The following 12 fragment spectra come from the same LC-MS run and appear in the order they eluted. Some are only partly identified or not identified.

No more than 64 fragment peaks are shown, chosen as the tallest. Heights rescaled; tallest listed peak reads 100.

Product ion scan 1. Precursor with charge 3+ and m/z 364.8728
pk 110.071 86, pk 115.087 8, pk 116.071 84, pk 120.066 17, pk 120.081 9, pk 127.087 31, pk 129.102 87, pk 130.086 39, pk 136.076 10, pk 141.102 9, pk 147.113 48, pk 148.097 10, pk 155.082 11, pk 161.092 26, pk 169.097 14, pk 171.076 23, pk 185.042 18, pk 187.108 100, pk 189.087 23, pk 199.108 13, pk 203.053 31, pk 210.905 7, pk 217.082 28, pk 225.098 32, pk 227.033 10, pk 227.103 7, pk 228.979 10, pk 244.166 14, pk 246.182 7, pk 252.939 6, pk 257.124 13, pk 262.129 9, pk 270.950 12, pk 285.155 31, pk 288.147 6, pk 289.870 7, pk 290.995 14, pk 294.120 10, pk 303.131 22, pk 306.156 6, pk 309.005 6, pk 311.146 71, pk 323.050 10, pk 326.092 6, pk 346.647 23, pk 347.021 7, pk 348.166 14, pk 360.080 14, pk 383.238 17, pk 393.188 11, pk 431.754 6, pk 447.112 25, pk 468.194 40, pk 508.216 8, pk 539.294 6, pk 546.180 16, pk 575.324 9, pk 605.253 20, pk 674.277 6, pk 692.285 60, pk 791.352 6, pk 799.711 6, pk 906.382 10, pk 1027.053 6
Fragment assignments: none made
Interpretation: unknown

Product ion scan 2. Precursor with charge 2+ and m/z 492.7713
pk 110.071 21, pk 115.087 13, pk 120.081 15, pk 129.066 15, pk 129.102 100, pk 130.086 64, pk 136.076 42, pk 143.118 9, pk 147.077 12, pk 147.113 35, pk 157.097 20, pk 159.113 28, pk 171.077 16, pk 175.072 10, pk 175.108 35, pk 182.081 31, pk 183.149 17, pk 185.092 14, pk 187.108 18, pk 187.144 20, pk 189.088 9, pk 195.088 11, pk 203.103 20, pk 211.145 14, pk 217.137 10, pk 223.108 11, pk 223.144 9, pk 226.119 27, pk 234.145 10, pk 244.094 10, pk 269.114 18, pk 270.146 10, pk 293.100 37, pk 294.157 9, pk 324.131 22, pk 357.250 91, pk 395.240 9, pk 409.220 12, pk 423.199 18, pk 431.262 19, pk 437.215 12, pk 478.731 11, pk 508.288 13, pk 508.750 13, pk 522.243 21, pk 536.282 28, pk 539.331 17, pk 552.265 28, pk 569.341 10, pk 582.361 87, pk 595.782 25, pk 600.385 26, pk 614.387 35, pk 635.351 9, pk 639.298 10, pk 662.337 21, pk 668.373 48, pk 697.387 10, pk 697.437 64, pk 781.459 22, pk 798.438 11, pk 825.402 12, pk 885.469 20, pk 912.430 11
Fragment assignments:
147.113 y1 +K
357.250 y3 +PL
582.361 y5 +PQ
697.387 y6 +D
798.438 y7 +T
885.469 y8 +S
187.108 b2 +VS
129.102 y1-H2O
130.086 y1-NH3
270.146 b3-H2O
159.113 a2
Interpretation: VSTDPQPLK (confidence 0.99)
Theoretical neutral mass: 983.5288 Da
Bonds covered: 6 of 8
Order not fixed by the main ion series: P5-Q6, P7-L8

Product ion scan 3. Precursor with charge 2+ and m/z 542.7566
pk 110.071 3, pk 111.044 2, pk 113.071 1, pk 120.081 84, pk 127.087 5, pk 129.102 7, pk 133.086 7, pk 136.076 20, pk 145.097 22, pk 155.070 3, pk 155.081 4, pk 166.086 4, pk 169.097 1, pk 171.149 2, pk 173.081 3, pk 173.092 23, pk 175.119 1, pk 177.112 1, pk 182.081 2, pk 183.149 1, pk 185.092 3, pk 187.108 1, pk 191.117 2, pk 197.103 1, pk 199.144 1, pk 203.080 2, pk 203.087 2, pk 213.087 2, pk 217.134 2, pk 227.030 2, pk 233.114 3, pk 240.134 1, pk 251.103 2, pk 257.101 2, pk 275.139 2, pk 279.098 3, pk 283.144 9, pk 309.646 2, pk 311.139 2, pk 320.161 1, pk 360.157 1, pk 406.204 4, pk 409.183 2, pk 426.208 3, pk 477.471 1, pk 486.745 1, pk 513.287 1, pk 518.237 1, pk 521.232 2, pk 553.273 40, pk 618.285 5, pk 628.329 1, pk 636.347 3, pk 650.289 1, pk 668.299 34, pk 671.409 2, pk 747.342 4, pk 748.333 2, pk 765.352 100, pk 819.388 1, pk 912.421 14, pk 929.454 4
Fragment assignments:
166.086 y1 +F
553.273 y5
668.299 y6 +D
765.352 y7 +P
912.421 y8 +F
173.092 b2 +TA
320.161 b3 +F
650.289 y6-H2O
747.342 y7-H2O
748.333 y7-NH3
155.081 b2-H2O
145.097 a2
185.092 internal PD-CO
213.087 internal PD
360.157 internal FPD
426.208 internal PDGR
120.081 imm F
Interpretation: TAFPDGRSSF (confidence 0.95)
Theoretical neutral mass: 1083.4985 Da
Bonds covered: 5 of 9
Order not fixed by the main ion series: T1-A2, G6-S9

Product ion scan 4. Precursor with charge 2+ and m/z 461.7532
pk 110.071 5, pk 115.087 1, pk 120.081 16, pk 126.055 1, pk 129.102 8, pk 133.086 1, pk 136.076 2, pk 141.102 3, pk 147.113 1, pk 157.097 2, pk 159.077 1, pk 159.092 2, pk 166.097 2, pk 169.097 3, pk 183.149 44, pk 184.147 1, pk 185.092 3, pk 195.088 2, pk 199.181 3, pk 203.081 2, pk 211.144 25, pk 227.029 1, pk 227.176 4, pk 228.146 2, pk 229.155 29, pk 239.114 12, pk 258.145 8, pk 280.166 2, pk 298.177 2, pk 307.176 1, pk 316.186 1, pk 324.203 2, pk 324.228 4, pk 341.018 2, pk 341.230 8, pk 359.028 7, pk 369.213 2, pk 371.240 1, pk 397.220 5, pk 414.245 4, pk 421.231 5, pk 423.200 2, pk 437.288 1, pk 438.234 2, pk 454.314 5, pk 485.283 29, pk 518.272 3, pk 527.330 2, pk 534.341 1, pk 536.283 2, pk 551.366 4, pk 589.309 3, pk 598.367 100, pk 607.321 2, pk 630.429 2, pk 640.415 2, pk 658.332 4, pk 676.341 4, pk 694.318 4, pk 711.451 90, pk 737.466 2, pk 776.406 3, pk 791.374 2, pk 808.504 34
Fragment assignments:
229.155 y2 +PL
316.186 y3 +S
239.114 b2 +HT
423.200 b4 +PS
536.283 b5 +L
607.321 b6 +A
211.144 y2-H2O
298.177 y3-H2O
369.213 y4-H2O
518.272 b5-H2O
589.309 b6-H2O
676.341 b7-H2O
110.071 imm H
Interpretation: HTPSLASPL (confidence 0.90)
Theoretical neutral mass: 921.4920 Da
Bonds covered: 5 of 8
Order not fixed by the main ion series: H1-T2, P3-S4, P8-L9

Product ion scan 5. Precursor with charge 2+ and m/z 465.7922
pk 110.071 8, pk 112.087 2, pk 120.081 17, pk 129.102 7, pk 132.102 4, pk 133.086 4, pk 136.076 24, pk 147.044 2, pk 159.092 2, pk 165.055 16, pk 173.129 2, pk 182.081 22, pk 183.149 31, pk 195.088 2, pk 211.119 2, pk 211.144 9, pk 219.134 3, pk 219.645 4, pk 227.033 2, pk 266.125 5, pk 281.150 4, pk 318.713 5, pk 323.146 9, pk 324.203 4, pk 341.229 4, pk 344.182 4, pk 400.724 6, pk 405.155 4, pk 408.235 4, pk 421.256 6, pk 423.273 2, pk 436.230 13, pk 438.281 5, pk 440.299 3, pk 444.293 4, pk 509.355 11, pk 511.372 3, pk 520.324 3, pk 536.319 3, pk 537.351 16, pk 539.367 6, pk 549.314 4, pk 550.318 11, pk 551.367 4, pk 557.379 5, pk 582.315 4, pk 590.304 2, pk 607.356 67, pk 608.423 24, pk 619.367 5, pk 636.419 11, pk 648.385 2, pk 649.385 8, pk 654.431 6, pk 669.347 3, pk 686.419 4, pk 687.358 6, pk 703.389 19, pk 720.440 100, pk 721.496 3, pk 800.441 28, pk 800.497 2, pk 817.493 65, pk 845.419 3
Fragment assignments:
182.081 y1 +Y
281.150 y2 +V
536.319 y4 +RV
607.356 y5 +A
720.440 y6 +L
817.493 y7 +P
211.144 b2 +LP
551.367 b5 +LAR
183.149 a2
341.229 internal LAR
438.281 internal PLAR
440.299 internal LARV
537.351 internal PLARV
636.419 internal PLARVV
112.087 imm R-NH3
136.076 imm Y
Interpretation: LPLARVVY (confidence 0.98)
Theoretical neutral mass: 929.5698 Da
Bonds covered: 7 of 7
Order not fixed by the main ion series: none

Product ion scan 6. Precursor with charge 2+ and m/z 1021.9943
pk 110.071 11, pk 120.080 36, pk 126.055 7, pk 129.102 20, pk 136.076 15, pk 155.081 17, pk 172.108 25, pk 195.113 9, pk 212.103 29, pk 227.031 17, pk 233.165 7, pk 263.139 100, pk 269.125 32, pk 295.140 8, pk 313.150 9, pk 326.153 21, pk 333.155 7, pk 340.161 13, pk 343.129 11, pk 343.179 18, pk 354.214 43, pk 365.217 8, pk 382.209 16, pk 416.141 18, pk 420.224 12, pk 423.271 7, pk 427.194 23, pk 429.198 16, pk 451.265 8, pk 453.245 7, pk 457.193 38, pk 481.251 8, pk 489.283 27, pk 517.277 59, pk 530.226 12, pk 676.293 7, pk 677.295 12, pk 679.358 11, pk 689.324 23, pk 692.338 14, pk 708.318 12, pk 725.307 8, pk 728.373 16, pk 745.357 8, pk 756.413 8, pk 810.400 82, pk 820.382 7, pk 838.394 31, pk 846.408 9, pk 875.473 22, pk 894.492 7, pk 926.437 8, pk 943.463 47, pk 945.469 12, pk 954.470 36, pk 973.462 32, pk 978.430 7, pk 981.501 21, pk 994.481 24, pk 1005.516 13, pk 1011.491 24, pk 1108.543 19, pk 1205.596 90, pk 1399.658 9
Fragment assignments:
263.139 y2 +PF
689.324 y6
954.470 y9 +PPA
1011.491 y10 +G
1108.543 y11 +P
1205.596 y12 +P
212.103 b3 +GGP
269.125 b4 +G
382.209 b5 +L
838.394 b9
820.382 b9-H2O
354.214 a5
810.400 a9
295.140 internal PNT-H2O
313.150 internal PNT
326.153 internal PPM
365.217 internal PGLP
420.224 internal PGPPA
427.194 internal PNTN
457.193 internal PPMM
517.277 internal PPGPPA
120.080 imm F
Interpretation: GGPGLPPMMPPGPPAPNTNPF (confidence 0.90)
Theoretical neutral mass: 2041.9754 Da
Bonds covered: 9 of 20
Order not fixed by the main ion series: G1-P3, P6-M9, P13-A15, P16-N19, P20-F21

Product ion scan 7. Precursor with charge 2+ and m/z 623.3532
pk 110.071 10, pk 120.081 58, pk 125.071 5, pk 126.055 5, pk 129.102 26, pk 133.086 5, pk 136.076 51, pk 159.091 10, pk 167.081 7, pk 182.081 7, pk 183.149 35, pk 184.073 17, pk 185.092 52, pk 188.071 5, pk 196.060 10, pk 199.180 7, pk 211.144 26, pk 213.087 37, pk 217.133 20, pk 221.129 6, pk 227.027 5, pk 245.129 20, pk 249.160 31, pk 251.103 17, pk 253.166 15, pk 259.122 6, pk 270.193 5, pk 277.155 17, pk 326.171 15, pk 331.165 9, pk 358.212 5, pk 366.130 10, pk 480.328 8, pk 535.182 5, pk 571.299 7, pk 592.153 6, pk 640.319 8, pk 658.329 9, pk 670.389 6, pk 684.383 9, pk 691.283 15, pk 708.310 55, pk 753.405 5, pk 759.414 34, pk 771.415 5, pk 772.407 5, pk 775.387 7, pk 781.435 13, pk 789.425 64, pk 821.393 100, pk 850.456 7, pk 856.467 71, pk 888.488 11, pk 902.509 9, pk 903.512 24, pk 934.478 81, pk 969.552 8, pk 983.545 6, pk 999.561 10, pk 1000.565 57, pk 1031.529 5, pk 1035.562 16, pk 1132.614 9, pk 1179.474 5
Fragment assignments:
789.425 y6
888.488 y7 +V
1035.562 y8 +F
1132.614 y9 +P
211.144 b2 +LP
358.212 b3 +F
771.415 y6-H2O
183.149 a2
120.081 imm F
Interpretation: LPFVPIREQF (confidence 0.85)
Theoretical neutral mass: 1244.6917 Da
Bonds covered: 4 of 9
Order not fixed by the main ion series: P5-F10

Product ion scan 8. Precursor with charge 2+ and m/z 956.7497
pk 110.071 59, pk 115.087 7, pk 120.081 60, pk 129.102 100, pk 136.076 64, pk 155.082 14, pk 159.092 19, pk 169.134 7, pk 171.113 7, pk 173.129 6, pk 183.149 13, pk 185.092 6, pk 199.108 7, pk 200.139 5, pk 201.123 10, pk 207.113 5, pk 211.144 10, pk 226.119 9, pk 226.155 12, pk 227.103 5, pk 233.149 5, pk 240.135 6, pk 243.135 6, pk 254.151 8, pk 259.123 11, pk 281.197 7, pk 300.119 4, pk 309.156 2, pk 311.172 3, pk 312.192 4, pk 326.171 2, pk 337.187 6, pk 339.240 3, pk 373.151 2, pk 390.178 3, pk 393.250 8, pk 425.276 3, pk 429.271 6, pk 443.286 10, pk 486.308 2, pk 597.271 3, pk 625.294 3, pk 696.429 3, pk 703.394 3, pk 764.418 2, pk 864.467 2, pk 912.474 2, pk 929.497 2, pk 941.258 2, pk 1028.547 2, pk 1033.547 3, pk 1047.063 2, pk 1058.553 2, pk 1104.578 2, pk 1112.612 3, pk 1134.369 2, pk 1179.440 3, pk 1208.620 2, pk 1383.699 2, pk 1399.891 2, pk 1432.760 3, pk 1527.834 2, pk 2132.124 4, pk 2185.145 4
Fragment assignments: none made
Interpretation: none found

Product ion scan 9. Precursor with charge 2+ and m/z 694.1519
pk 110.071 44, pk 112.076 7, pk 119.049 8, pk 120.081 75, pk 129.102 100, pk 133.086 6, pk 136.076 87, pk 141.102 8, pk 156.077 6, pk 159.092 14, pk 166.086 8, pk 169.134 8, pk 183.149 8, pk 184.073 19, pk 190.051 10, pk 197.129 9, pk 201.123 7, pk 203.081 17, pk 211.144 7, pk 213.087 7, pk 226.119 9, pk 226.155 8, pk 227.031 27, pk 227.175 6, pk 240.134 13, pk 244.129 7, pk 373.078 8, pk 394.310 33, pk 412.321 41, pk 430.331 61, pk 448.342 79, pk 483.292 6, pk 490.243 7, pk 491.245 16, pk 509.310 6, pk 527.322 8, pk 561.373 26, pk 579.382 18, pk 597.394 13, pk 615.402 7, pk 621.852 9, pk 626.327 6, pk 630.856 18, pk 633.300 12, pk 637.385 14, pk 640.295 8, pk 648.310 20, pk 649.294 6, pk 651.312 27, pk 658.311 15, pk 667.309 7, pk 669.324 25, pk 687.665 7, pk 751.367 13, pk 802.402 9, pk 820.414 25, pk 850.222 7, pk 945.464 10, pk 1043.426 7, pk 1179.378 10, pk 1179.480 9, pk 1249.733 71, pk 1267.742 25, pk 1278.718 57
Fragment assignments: none made
Interpretation: unknown

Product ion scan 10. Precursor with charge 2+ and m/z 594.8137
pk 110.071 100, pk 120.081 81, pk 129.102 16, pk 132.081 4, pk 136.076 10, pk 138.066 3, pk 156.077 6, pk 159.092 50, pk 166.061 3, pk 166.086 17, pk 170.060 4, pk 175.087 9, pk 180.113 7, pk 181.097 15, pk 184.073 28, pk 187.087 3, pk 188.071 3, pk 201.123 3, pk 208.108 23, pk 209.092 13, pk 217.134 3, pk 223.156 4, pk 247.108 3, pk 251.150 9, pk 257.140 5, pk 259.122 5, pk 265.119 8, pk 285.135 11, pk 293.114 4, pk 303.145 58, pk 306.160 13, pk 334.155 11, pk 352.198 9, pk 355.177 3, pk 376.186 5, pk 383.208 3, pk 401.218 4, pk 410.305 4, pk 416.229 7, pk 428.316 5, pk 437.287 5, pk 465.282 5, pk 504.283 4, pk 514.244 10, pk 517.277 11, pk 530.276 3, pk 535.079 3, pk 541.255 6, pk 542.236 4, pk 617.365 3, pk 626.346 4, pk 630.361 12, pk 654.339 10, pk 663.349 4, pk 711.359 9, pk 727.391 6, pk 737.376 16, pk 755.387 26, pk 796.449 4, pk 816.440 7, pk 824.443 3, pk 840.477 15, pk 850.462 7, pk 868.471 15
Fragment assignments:
166.086 y1 +F
303.145 y2 +H
416.229 y3 +L
517.277 y4 +T
630.361 y5 +L
816.440 y6 +W
285.135 y2-H2O
208.108 b2-H2O
209.092 b2-NH3
355.177 b3-H2O
541.255 b4-H2O
542.236 b4-NH3
654.339 b5-H2O
755.387 b6-H2O
868.471 b7-H2O
223.156 internal LH-CO
251.150 internal LH
306.160 internal FW-CO
334.155 internal FW
352.198 internal TLH
383.208 internal WLT-H2O
401.218 internal WLT
465.282 internal LTLH
110.071 imm H
120.081 imm F
159.092 imm W
Interpretation: QPFWLTLHF (confidence 0.99)
Theoretical neutral mass: 1187.6128 Da
Bonds covered: 6 of 8
Order not fixed by the main ion series: Q1-F3

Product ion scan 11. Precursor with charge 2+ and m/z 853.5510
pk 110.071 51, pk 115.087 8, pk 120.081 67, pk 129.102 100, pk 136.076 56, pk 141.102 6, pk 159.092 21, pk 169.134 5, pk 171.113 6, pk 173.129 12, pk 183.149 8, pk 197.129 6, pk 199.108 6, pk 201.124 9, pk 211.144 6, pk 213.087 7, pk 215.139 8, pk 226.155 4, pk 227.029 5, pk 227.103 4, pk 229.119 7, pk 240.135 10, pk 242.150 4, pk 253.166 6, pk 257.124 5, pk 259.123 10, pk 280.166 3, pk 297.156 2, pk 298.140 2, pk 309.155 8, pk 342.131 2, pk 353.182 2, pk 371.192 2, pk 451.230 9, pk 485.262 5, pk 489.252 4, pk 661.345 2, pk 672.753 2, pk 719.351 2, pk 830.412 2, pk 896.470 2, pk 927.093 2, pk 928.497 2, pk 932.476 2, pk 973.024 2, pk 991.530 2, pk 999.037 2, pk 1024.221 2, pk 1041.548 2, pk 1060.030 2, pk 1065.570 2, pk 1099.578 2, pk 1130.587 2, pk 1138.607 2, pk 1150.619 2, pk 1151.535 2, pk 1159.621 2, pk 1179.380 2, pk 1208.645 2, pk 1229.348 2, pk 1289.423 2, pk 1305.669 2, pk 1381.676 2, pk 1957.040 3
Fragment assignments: none made
Interpretation: no confident match

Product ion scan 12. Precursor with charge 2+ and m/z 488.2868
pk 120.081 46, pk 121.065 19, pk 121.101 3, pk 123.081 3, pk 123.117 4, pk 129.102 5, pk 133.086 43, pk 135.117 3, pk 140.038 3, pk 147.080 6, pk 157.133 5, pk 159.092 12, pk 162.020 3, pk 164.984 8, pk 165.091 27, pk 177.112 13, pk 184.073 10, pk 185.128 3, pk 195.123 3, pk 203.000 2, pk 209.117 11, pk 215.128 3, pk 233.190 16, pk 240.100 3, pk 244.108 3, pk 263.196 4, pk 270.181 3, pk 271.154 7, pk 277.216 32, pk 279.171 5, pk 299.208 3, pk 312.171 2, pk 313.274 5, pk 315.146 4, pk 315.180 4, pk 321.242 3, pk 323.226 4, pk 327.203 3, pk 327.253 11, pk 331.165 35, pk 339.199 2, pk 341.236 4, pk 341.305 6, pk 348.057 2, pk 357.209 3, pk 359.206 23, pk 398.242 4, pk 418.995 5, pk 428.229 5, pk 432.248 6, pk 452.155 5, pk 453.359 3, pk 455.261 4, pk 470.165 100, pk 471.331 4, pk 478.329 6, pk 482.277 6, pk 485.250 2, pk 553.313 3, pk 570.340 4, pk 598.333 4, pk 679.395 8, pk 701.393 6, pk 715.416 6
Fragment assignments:
279.171 y2 +FL
315.146 b3 +AWG
428.229 b4 +L
485.250 b5 +G
679.395 b7-H2O
120.081 imm F
159.092 imm W
Interpretation: AWGLGVLFL (confidence 0.30)

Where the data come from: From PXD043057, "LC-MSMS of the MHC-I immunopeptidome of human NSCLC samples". The sample analysed here came from Homo sapiens. Protease treatment was omitted before the peptides were measured. The mass spectrometer used for acquisition was orbitrap.